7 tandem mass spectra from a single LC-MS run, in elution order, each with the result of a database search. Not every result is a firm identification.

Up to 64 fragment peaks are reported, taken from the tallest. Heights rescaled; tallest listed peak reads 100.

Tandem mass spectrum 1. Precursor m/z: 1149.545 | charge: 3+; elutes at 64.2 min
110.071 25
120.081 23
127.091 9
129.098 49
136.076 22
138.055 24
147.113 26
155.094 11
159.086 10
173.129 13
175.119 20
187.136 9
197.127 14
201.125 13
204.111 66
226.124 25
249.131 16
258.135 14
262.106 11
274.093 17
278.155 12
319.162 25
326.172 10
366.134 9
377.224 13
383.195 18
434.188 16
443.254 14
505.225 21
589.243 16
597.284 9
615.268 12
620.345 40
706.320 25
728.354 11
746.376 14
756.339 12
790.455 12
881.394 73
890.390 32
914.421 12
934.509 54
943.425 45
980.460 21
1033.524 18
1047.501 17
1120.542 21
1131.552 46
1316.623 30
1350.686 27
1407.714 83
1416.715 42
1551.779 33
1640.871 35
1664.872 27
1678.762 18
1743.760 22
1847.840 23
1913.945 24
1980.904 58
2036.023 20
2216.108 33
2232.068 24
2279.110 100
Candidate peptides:
1) VTDQNDNRPEFTM[+15.9949]NTFLGSISEGSAVGSVVMK, probability 85%
2) VTDQNDNRP[+15.9949]EFTMNTFLGSISEGSAVGSVVMK, probability 5%
Bond coverage: 11 of 31 | Measured neutral mass: 3445.613 Da
Peaks accounted for for the first candidate:
110.071 25 ?
120.081 23 immonium F
127.091 9 ?
129.098 49 ?
136.076 22 ?
138.055 24 ?
147.113 26 y1
155.094 11 ?
159.086 10 ?
173.129 13 a2
175.119 20 ?
187.136 9 ?
197.127 14 ?
201.125 13 b2
204.111 66 ?
226.124 25 ?
249.131 16 ?
258.135 14 ?
262.106 11 ?
274.093 17 ?
278.155 12 y2
319.162 25 ?
326.172 10 ?
366.134 9 ?
377.224 13 y3
383.195 18 ?
434.188 16 ?
443.254 14 ?
505.225 21 ?
589.243 16 ?
597.284 9 ?
615.268 12 ?
620.345 40 y6
706.320 25 ?
728.354 11 ?
746.376 14 ?
756.339 12 ?
790.455 12 y8
881.394 73 b15-H2O(2+)
890.390 32 b15(2+)
914.421 12 ?
934.509 54 y10
943.425 45 b8
980.460 21 ?
1033.524 18 ?
1047.501 17 ?
1120.542 21 ?
1131.552 46 ?
1316.623 30 ?
1350.686 27 y14
1407.714 83 y15
1416.715 42 ?
1551.779 33 ?
1640.871 35 ?
1664.872 27 ?
1678.762 18 ?
1743.760 22 ?
1847.840 23 ?
1913.945 24 ?
1980.904 58 ?
2036.023 20 ?
2216.108 33 ?
2232.068 24 ?
2279.110 100 ?

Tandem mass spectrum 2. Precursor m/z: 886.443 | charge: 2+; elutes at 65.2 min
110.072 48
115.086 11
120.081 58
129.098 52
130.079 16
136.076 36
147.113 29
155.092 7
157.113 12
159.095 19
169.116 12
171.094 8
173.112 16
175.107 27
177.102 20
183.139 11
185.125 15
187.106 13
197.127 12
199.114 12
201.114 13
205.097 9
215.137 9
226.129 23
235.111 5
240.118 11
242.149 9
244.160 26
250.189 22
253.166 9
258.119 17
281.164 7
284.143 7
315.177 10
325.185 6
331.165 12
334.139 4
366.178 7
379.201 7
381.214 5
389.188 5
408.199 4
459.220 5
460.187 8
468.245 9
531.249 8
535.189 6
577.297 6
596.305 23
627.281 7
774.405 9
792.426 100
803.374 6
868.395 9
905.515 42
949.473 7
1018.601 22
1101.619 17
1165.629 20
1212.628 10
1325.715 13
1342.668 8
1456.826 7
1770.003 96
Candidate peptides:
1) AMQEFM[+15.9949]ILPVGASSFK, probability 99%
Bond coverage: 9 of 15 | Measured neutral mass: 1770.871 Da
Peaks accounted for:
110.072 48 ?
115.086 11 ?
120.081 58 immonium F
129.098 52 ?
130.079 16 ?
136.076 36 ?
147.113 29 y1
155.092 7 ?
157.113 12 ?
159.095 19 ?
169.116 12 ?
171.094 8 ?
173.112 16 ?
175.107 27 ?
177.102 20 ?
183.139 11 ?
185.125 15 ?
187.106 13 ?
197.127 12 ?
199.114 12 ?
201.114 13 ?
205.097 9 ?
215.137 9 ?
226.129 23 ?
235.111 5 ?
240.118 11 ?
242.149 9 ?
244.160 26 ?
250.189 22 ?
253.166 9 ?
258.119 17 ?
281.164 7 ?
284.143 7 ?
315.177 10 ?
325.185 6 internal PVGA
331.165 12 ?
334.139 4 ?
366.178 7 ?
379.201 7 ?
381.214 5 y3
389.188 5 ?
408.199 4 internal FM[+15.9949]I
459.220 5 ?
460.187 8 b4
468.245 9 y4
531.249 8 ?
535.189 6 ?
577.297 6 ?
596.305 23 y6
627.281 7 ?
774.405 9 ?
792.426 100 y8
803.374 6 b7-CH4SO
868.395 9 ?
905.515 42 y9
949.473 7 ?
1018.601 22 y10
1101.619 17 ?
1165.629 20 y11
1212.628 10 ?
1325.715 13 ?
1342.668 8 ?
1456.826 7 ?
1770.003 96 ?

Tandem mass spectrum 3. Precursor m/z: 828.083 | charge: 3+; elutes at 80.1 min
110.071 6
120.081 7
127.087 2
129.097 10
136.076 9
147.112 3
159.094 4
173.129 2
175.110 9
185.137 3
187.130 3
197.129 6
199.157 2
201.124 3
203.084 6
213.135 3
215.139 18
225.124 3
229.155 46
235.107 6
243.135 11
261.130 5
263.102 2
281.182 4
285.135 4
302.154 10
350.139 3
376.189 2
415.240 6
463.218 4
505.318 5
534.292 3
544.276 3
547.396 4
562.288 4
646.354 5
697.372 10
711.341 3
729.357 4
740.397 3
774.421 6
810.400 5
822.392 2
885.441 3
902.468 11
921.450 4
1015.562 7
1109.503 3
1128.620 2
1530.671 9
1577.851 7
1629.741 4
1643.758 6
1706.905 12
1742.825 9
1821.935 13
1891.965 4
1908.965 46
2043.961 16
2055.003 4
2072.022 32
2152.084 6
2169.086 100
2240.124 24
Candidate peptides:
1) ELAPYSDEVTVQILQQTEQLR + a sodium ion in place of a proton (+21.982 Da) (site open), probability 90%
Measured neutral mass: 2481.227 Da
Peaks accounted for:
110.071 6 ?
120.081 7 ?
127.087 2 ?
129.097 10 ?
136.076 9 immonium Y
147.112 3 ?
159.094 4 ?
173.129 2 internal VT-CO
175.110 9 ?
185.137 3 ?
187.130 3 ?
197.129 6 ?
199.157 2 ?
201.124 3 internal VT
203.084 6 ?
213.135 3 ?
215.139 18 a2
225.124 3 b2-H2O
229.155 46 ?
235.107 6 ?
243.135 11 b2
261.130 5 ?
263.102 2 ?
281.182 4 ?
285.135 4 ?
302.154 10 ?
350.139 3 ?
376.189 2 ?
415.240 6 ?
463.218 4 ?
505.318 5 ?
534.292 3 ?
544.276 3 ?
547.396 4 ?
562.288 4 ?
646.354 5 y5
697.372 10 ?
711.341 3 ?
729.357 4 ?
740.397 3 ?
774.421 6 y6
810.400 5 ?
822.392 2 ?
885.441 3 y7-NH3
902.468 11 y7
921.450 4 ?
1015.562 7 y8
1109.503 3 ?
1128.620 2 ?
1530.671 9 ?
1577.851 7 ?
1629.741 4 ?
1643.758 6 ?
1706.905 12 y14
1742.825 9 ?
1821.935 13 y15
1891.965 4 ?
1908.965 46 y16
2043.961 16 ?
2055.003 4 y17-NH3
2072.022 32 y17
2152.084 6 ?
2169.086 100 y18
2240.124 24 y19

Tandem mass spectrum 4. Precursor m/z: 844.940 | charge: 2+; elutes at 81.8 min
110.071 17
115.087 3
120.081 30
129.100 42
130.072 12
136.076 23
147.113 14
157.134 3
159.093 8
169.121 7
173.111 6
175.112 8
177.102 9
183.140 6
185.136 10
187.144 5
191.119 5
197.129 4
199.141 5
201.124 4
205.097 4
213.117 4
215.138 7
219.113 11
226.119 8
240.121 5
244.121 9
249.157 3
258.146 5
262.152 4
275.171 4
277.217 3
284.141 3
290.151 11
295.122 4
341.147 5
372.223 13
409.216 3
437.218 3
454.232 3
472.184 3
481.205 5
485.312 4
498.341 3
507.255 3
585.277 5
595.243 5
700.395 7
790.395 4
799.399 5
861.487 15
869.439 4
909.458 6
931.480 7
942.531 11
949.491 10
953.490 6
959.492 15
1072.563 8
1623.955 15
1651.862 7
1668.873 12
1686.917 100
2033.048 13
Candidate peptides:
1) FAAFFYELSQLPQK, probability 99%
Bond coverage: 9 of 13 | Measured neutral mass: 1687.865 Da
Peaks accounted for:
110.071 17 ?
115.087 3 ?
120.081 30 immonium F
129.100 42 ?
130.072 12 ?
136.076 23 immonium Y
147.113 14 y1
157.134 3 ?
159.093 8 ?
169.121 7 ?
173.111 6 ?
175.112 8 ?
177.102 9 ?
183.140 6 ?
185.136 10 ?
187.144 5 ?
191.119 5 a2
197.129 4 ?
199.141 5 ?
201.124 4 ?
205.097 4 ?
213.117 4 ?
215.138 7 ?
219.113 11 b2
226.119 8 ?
240.121 5 ?
244.121 9 ?
249.157 3 ?
258.146 5 y2-NH3
262.152 4 a3
275.171 4 y2
277.217 3 ?
284.141 3 ?
290.151 11 b3
295.122 4 ?
341.147 5 ?
372.223 13 y3
409.216 3 ?
437.218 3 b4
454.232 3 ?
472.184 3 ?
481.205 5 ?
485.312 4 y4
498.341 3 ?
507.255 3 ?
585.277 5 ?
595.243 5 ?
700.395 7 y6
790.395 4 ?
799.399 5 ?
861.487 15 ?
869.439 4 ?
909.458 6 ?
931.480 7 ?
942.531 11 y8
949.491 10 ?
953.490 6 ?
959.492 15 ?
1072.563 8 ?
1623.955 15 ?
1651.862 7 ?
1668.873 12 ?
1686.917 100 ?
2033.048 13 ?

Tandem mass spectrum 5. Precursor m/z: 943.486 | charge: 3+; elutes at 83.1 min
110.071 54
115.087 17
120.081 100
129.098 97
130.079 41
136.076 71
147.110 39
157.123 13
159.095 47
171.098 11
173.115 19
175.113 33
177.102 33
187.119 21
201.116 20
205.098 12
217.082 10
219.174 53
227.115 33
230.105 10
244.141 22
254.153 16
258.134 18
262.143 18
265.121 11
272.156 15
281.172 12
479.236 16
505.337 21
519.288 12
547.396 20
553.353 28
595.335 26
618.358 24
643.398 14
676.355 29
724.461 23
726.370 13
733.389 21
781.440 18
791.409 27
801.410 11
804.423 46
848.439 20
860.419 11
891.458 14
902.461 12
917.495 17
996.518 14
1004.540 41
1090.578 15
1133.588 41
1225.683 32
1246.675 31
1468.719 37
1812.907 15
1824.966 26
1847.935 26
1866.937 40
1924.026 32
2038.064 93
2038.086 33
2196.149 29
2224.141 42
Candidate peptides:
1) RPPPSFVGGTTQQDILESIADVGSTVR with an M+1 precursor, probability 90%
Bond coverage: 11 of 26 | Measured neutral mass: 2827.436 Da (M+1 peak)
Peaks accounted for:
110.071 54 ?
115.087 17 ?
120.081 100 immonium F
129.098 97 ?
130.079 41 ?
136.076 71 ?
147.110 39 ?
157.123 13 ?
159.095 47 ?
171.098 11 ?
173.115 19 ?
175.113 33 ?
177.102 33 ?
187.119 21 ?
201.116 20 ?
205.098 12 ?
217.082 10 ?
219.174 53 ?
227.115 33 ?
230.105 10 ?
244.141 22 ?
254.153 16 ?
258.134 18 ?
262.143 18 ?
265.121 11 ?
272.156 15 ?
281.172 12 ?
479.236 16 ?
505.337 21 ?
519.288 12 y5
547.396 20 ?
553.353 28 ?
595.335 26 ?
618.358 24 y6
643.398 14 ?
676.355 29 ?
724.461 23 ?
726.370 13 ?
733.389 21 y7
781.440 18 b7
791.409 27 b15(2+)
801.410 11 ?
804.423 46 y8
848.439 20 ?
860.419 11 ?
891.458 14 ?
902.461 12 ?
917.495 17 y9
996.518 14 b10
1004.540 41 y10
1090.578 15 ?
1133.588 41 y11
1225.683 32 ?
1246.675 31 y12
1468.719 37 b14
1812.907 15 ?
1824.966 26 ?
1847.935 26 ?
1866.937 40 ?
1924.026 32 ?
2038.064 93 ?
2038.086 33 ?
2196.149 29 ?
2224.141 42 ?

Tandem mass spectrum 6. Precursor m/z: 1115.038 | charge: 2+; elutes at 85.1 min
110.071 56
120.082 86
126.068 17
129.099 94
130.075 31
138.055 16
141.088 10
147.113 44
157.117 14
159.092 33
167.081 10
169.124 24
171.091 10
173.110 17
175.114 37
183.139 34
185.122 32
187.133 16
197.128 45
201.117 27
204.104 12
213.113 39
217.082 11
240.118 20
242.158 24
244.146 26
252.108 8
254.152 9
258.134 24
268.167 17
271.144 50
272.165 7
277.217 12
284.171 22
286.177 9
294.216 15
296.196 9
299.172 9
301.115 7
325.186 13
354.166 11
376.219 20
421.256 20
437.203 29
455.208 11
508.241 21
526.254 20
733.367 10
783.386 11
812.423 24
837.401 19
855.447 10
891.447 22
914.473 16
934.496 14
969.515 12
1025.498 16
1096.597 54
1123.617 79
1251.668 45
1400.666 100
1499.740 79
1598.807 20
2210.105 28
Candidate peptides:
1) INADTDVVC[+45.9877]GAPTIYLDFVR with an M+1 precursor, probability 85%
Bond coverage: 8 of 19 | Measured neutral mass: 2228.061 Da (M+1 peak)
Peaks accounted for:
110.071 56 ?
120.082 86 immonium F
126.068 17 ?
129.099 94 ?
130.075 31 ?
138.055 16 ?
141.088 10 ?
147.113 44 ?
157.117 14 ?
159.092 33 ?
167.081 10 ?
169.124 24 ?
171.091 10 ?
173.110 17 ?
175.114 37 ?
183.139 34 ?
185.122 32 ?
187.133 16 ?
197.128 45 ?
201.117 27 ?
204.104 12 ?
213.113 39 ?
217.082 11 ?
240.118 20 ?
242.158 24 ?
244.146 26 ?
252.108 8 ?
254.152 9 ?
258.134 24 ?
268.167 17 ?
271.144 50 ?
272.165 7 ?
277.217 12 ?
284.171 22 ?
286.177 9 ?
294.216 15 ?
296.196 9 ?
299.172 9 b3
301.115 7 internal NAD
325.186 13 ?
354.166 11 ?
376.219 20 ?
421.256 20 y3
437.203 29 ?
455.208 11 ?
508.241 21 ?
526.254 20 ?
733.367 10 ?
783.386 11 ?
812.423 24 y6
837.401 19 ?
855.447 10 ?
891.447 22 ?
914.473 16 ?
934.496 14 ?
969.515 12 ?
1025.498 16 ?
1096.597 54 ?
1123.617 79 y9
1251.668 45 y11
1400.666 100 y12
1499.740 79 y13
1598.807 20 y14
2210.105 28 ?

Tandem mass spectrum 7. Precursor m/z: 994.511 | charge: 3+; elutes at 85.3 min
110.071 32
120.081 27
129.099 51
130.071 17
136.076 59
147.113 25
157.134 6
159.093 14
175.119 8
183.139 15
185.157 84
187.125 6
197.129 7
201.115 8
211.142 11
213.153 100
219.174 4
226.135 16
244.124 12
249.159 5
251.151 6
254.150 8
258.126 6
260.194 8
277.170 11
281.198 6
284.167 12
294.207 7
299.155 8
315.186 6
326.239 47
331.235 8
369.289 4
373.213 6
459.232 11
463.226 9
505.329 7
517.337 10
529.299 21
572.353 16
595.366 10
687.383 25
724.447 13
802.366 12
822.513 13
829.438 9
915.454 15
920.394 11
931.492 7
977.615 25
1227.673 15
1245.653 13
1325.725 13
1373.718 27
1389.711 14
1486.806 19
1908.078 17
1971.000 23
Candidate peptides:
1) LVLAPDNM[+15.9949]N[+0.9840]AYLYLGAEYMHIIQALK, probability 30%
2) LVLAPDN[+0.9840]M[+15.9949]NAYLYLGAEYMHIIQALK, probability 25%
3) LVLAPDNM[+15.9949]NAYLYLGAEYMHIIQALK with an M+1 precursor, probability 25%
Measured neutral mass: 2980.511 Da
Peaks accounted for for the first candidate:
110.071 32 immonium H
120.081 27 ?
129.099 51 ?
130.071 17 ?
136.076 59 immonium Y
147.113 25 y1
157.134 6 ?
159.093 14 ?
175.119 8 ?
183.139 15 ?
185.157 84 ?
187.125 6 ?
197.129 7 ?
201.115 8 ?
211.142 11 ?
213.153 100 ?
219.174 4 ?
226.135 16 ?
244.124 12 ?
249.159 5 ?
251.151 6 ?
254.150 8 ?
258.126 6 ?
260.194 8 y2
277.170 11 ?
281.198 6 ?
284.167 12 ?
294.207 7 ?
299.155 8 ?
315.186 6 ?
326.239 47 b3
331.235 8 y3
369.289 4 ?
373.213 6 ?
459.232 11 ?
463.226 9 ?
505.329 7 ?
517.337 10 ?
529.299 21 ?
572.353 16 ?
595.366 10 ?
687.383 25 ?
724.447 13 ?
802.366 12 ?
822.513 13 y7
829.438 9 ?
915.454 15 ?
920.394 11 ?
931.492 7 ?
977.615 25 ?
1227.673 15 y10-H2O
1245.653 13 y10
1325.725 13 ?
1373.718 27 y12
1389.711 14 ?
1486.806 19 y13
1908.078 17 ?
1971.000 23 ?

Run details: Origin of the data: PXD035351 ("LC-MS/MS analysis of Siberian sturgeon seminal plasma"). The sample originates from Acipenser baerii. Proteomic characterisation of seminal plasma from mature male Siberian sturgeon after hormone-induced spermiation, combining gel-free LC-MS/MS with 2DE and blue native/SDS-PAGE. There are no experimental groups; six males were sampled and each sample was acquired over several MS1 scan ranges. Seminal plasma by double centrifugation, 3 kDa concentration; TCEP reduction, MMTS alkylation, trypsin digestion, HLB desalting; Evosep One with C18 column, Orbitrap Exploris 480 DDA HCD, four MS1 ranges (350-600, 600-800, 800-1400, 350-1400 m/z). The sample: material: seminal plasma; treatment: LH-RH injection. The digesting enzyme was trypsin. The spectra were recorded on Orbitrap Exploris 480.